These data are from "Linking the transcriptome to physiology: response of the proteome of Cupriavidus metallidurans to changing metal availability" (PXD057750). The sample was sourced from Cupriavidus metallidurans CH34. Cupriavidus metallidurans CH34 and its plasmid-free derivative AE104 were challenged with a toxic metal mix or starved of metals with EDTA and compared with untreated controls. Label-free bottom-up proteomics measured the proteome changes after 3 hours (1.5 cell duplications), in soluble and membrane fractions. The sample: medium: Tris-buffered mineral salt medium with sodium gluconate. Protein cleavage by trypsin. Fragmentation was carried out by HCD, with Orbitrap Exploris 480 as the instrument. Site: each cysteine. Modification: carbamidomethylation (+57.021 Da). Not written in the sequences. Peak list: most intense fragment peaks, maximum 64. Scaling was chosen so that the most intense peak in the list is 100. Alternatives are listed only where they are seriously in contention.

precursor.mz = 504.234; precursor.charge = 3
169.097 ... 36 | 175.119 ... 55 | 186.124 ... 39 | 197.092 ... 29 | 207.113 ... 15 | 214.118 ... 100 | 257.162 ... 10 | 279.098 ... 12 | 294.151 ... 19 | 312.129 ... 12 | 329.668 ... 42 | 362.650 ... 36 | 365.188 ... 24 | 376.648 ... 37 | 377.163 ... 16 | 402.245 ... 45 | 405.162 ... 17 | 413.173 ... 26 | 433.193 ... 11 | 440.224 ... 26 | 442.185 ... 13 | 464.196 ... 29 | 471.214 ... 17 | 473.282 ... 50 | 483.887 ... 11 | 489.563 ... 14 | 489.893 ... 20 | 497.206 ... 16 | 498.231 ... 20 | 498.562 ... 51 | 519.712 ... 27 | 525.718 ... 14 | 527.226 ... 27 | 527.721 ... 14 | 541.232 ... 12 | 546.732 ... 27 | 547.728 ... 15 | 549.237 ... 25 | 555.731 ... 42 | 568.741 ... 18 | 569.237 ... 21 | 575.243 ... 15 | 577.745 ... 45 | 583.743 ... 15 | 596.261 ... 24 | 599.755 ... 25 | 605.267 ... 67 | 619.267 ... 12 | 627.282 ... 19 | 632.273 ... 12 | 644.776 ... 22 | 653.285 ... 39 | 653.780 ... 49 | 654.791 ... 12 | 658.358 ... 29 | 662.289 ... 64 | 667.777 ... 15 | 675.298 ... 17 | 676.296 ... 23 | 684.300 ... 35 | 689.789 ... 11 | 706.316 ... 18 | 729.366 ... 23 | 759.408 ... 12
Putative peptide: FADFNAAFGFM[+15.9949]TR
Match confidence: 0.60
Alternative assignments: none
Measured neutral mass: 1509.680 Da
Labelled peaks:
- y1, 175.119
- parent-H2O+++, 498.231
- parent-NH3+++, 498.562
- y5, 627.282